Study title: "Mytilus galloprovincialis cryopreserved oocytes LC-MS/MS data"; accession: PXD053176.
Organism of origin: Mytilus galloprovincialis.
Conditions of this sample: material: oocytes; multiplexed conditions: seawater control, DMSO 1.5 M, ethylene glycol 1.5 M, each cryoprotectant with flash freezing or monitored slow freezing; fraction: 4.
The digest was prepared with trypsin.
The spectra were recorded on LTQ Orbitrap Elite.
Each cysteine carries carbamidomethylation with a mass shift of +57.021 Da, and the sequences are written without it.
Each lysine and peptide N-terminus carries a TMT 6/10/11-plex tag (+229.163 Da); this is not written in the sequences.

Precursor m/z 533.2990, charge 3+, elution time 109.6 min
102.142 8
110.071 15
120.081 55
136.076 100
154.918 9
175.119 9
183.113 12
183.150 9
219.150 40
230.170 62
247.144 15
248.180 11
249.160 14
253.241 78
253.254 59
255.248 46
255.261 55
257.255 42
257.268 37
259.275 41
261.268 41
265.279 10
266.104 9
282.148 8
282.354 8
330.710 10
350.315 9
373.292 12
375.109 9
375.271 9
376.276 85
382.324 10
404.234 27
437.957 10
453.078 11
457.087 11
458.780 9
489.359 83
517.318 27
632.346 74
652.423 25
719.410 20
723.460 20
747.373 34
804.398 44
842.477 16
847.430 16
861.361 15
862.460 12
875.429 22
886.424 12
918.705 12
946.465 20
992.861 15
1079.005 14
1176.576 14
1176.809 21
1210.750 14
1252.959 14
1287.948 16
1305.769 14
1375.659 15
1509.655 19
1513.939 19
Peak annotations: 376.276 (y1), 489.359 (y2), 652.423 (y3), 723.460 (y4), 404.234 (b2), 517.318 (b3), 632.346 (b4), 747.373 (b5), 804.398 (b6), 875.429 (b7), 946.465 (b8), 847.430 (a7), 136.076 (immonium Y), 230.170 (intact tag)
Best candidate: SSLDN[Deamidated]GAAYLK (prob. 99%)
Monoisotopic mass: 1596.8765 Da
Intensity explained: 39%
Precursor neutral mass: 1596.875 Da